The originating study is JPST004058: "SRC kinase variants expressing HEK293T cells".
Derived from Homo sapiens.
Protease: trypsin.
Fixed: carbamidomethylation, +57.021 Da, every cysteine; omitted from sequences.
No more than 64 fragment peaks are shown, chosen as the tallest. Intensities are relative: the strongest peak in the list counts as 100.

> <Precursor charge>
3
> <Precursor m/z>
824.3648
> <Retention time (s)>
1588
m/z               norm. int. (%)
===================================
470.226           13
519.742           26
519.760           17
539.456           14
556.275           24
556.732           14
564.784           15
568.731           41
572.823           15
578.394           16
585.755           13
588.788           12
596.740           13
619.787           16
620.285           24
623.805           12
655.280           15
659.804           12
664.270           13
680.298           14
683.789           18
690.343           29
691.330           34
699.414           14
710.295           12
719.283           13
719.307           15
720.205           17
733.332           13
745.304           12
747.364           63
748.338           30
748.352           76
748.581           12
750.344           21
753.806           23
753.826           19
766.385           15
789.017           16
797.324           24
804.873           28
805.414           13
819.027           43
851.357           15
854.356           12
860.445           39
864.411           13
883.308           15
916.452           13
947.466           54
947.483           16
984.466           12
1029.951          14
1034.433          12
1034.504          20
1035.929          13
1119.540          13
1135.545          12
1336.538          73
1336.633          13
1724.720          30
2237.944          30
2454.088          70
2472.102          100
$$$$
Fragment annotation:
mz,ion
690.343,y7+
747.364,y8+ +G
860.445,y9+ +I
947.483,y10+ +S
1034.504,y11+ +S
1135.545,y12+ +T
766.385,y16++
883.308,b7+
568.731,b10++ +GPV
1336.538,b12+ +AE
719.283,b13++ +T
1724.720,b16+ +SSI
1034.433,b20++
2237.944,b22+ +GI
623.805,y13-H2O++
659.804,y14-NH3++
519.742,b10-H3PO4++
619.787,b12-H3PO4++
710.295,b13-H2O++
753.806,b14-H2O++
797.324,b15-H2O++
854.356,b16-NH3++
620.285,b12-H3PO4++ M+1
Shortlist:
* RQSS[+79.9663]PSCGPVAETSSIGNGDGISK (0.55)
* RQSSPS[+79.9663]CGPVAETSSIGNGDGISK (0.25)
* RQS[+79.9663]SPSCGPVAETSSIGNGDGISK (0.15)
From protein: Mitogen-activated protein kinase kinase kinase kinase 5 (MAP4K5, Q9Y4K4) | Location: 431-454 | Protein's organism: Homo sapiens | Precursor neutral mass: 2470.073 Da